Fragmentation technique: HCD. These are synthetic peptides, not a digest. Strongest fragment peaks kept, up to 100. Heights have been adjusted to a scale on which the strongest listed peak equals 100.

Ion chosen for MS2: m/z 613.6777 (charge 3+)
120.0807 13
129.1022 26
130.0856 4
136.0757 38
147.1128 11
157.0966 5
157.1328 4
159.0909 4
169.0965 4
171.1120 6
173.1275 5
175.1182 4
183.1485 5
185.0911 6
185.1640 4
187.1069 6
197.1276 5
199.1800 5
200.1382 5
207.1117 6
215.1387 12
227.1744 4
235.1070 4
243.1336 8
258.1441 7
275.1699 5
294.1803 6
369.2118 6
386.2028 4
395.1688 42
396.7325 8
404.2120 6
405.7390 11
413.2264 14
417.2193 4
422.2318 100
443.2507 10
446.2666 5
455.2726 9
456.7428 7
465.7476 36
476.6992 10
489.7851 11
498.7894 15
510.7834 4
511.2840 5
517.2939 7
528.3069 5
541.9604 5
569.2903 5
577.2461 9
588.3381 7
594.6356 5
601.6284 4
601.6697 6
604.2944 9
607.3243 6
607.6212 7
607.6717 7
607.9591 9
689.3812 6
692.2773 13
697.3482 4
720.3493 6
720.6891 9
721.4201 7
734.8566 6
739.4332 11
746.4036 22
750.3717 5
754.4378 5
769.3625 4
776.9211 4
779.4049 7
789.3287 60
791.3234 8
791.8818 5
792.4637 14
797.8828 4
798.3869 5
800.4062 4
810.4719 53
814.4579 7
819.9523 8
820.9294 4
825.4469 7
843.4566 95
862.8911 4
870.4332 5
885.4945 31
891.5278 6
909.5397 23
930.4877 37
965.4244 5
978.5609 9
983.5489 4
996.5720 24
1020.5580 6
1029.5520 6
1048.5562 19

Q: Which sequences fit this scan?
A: {"ELAKPSIAVSPGTAIEQK": "99%"}

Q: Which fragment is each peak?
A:
m/z 147.1128: y1
m/z 275.1699: y2
m/z 404.2120: y3
m/z 517.2939: y4
m/z 588.3381: y5
m/z 689.3812: y6
m/z 746.4036: y7
m/z 843.4566: y8
m/z 422.2318: y8^2
m/z 930.4877: y9
m/z 465.7476: y9^2
m/z 1029.5520: y10
m/z 243.1336: b2
m/z 739.4332: b7
m/z 810.4719: b8
m/z 405.7390: b8^2
m/z 909.5397: b9
m/z 455.2726: b9^2
m/z 996.5720: b10
m/z 498.7894: b10^2
m/z 129.1022: y1-H2O
m/z 130.0856: y1-NH3
m/z 258.1441: y2-NH3
m/z 386.2028: y3-H2O
m/z 825.4469: y8-H2O
m/z 413.2264: y8-H2O^2
m/z 456.7428: y9-H2O^2
m/z 721.4201: b7-H2O
m/z 792.4637: b8-H2O
m/z 396.7325: b8-H2O^2
m/z 891.5278: b9-H2O
m/z 446.2666: b9-H2O^2
m/z 978.5609: b10-H2O
m/z 489.7851: b10-H2O^2
m/z 215.1387: a2
m/z 607.6717: precursor-H2O^3
m/z 157.0966: int PS-CO
m/z 169.0965: int VS-H2O
m/z 171.1120: int AV
m/z 185.0911: int PS
m/z 187.1069: int VS
m/z 200.1382: int AK
m/z 369.2118: int PSIA
m/z 569.2903: int PGTAIE

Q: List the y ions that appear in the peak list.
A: y1, y2, y3, y4, y5, y6, y7, y8, y9 and y10.